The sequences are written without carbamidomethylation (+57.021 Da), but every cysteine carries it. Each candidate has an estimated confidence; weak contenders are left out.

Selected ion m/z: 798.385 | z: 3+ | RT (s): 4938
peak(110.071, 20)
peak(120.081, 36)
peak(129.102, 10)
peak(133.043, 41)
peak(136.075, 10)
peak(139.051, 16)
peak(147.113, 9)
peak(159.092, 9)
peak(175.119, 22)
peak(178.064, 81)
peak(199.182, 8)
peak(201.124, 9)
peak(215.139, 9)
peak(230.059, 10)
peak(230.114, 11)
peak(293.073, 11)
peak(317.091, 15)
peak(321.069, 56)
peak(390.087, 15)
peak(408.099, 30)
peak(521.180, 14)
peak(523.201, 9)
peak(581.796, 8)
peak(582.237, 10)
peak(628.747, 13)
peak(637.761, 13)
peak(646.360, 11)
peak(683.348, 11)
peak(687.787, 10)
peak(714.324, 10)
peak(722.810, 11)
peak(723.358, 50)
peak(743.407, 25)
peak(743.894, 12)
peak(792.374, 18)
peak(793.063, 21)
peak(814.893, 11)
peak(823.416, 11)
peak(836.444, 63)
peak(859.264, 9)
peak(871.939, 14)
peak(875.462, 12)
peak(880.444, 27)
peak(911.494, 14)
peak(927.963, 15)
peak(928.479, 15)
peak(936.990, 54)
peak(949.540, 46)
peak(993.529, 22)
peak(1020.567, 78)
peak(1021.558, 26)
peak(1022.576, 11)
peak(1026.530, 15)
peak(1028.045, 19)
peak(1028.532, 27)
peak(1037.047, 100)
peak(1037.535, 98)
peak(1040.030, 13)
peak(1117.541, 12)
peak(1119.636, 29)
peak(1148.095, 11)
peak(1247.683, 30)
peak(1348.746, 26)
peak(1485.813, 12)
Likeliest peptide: CCSLLNCHTQVAILCQFLR (confidence 0.99)
Chemical formula: C100H165N31O29S4 | Matched intensity: 67% | Bonds covered: 14 of 18 | Organism: Mus musculus | Order not shown by the fragments: C15-L18
Assigned peaks:
imm(H): 110.071
imm(F): 120.081
a1: 133.043
y1: 175.119
internal SL: 201.124
internal TQ: 230.114
a2: 293.073
b2: 321.069
b3-18: 390.087
b3: 408.099
b4: 521.180
b8(2+): 523.201
b10-18(2+): 628.747
b10(2+): 637.761
b12(2+): 722.810
y5: 723.358
y12(2+): 743.407
p-18(3+): 792.374
y13-17(2+): 814.893
y13(2+): 823.416
y6: 836.444
y14-17(2+): 871.939
y14(2+): 880.444
y15-18(2+): 927.963
y15-17(2+): 928.479
y15(2+): 936.990
y7: 949.540
y16(2+): 993.529
y8: 1020.567
y17-18(2+): 1028.045
y17-17(2+): 1028.532
y17(2+): 1037.047
y9: 1119.636
y10: 1247.683
y11: 1348.746
y12: 1485.813

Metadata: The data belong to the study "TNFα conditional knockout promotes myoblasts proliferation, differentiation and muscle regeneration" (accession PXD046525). organism=Mus musculus. Sample details: material: primary myoblasts; genotype: floxed control (Tnf flox); time: 2 days differentiation; extract: nuclear protein fraction. Digestion enzyme: trypsin. Instrument: Orbitrap Exploris 480, HCD.